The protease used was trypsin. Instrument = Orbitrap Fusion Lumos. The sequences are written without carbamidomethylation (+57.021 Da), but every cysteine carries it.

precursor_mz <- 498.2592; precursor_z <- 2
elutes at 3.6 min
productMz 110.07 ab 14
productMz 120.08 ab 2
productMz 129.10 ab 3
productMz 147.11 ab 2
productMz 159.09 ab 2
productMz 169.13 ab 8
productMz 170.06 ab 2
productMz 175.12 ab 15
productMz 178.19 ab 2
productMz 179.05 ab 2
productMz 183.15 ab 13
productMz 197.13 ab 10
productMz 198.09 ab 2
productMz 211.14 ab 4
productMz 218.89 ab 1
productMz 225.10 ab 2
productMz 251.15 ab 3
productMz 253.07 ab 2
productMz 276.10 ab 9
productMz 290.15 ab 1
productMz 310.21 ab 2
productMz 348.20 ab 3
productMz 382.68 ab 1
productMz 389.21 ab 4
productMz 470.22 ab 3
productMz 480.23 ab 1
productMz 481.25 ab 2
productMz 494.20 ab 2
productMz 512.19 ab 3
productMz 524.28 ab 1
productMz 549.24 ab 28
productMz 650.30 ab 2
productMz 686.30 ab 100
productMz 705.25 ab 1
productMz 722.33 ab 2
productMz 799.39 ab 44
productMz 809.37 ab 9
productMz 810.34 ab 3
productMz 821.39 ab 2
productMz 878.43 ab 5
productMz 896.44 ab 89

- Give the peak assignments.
  110.07: imm. H, 169.13: a2, 175.12: y1, 183.15: internal PL-CO, 197.13: b2, 211.14: internal PL, 251.15: internal LH, 290.15: y2, 310.21: b3, 348.20: internal PLH, 389.21: y3, 512.19: internal HCVD, 549.24: y4, 686.30: y5, 722.33: internal PLHCVD, 799.39: y6, 878.43: y7-H2O, 896.44: y7

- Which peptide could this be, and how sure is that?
  VPLHCVDR (near certain)

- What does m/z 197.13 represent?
  Ion b2 is the peak at m/z 197.13: the first 2 residues (VP), charge 1+.

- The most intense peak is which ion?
  The ion y5 gives the peak at m/z 686.30; it corresponds to the last 5 residues (HCVDR), charge 1+.

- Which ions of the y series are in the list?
  y1, y2, y3, y4, y5, y6 and y7.